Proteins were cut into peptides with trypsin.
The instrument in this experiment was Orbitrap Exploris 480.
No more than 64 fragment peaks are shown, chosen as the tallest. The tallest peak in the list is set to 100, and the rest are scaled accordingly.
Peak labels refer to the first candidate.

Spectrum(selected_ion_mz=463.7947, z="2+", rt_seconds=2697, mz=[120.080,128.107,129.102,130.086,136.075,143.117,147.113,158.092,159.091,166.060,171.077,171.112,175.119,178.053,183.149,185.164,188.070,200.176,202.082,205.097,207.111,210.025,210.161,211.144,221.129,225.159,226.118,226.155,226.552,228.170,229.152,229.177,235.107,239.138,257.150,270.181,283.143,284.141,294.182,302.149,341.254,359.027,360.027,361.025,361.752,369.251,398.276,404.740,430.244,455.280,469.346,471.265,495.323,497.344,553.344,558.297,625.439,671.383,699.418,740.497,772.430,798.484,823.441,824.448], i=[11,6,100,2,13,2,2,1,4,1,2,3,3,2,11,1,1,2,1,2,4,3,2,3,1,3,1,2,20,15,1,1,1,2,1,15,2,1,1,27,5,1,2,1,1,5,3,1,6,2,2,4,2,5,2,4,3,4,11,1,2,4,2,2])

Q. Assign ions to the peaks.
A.
205.097 → y1 +W
302.149 → y2 +P
430.244 → y3 +K
699.418 → y6 +GLV
798.484 → y7 +V
228.170 → b2 +KV
398.276 → b4 +GL
497.344 → b5 +V
625.439 → b6 +K
361.752 → b7^2+ +P
284.141 → y2-18
210.161 → b2-18
211.144 → b2-17
200.176 → a2
469.346 → a5
455.280 → parent-17^2+
270.181 → int VGL
341.254 → int LVK
369.251 → int VGLV
159.091 → immonium W

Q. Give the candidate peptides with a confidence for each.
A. KVGLVKPW, probability 98%

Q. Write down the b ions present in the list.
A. b2, b4, b5, b6 and b7.

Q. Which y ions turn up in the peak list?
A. y1, y2, y3, y6 and y7.

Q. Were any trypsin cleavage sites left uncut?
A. No cut occurred after K1, so the count is 1.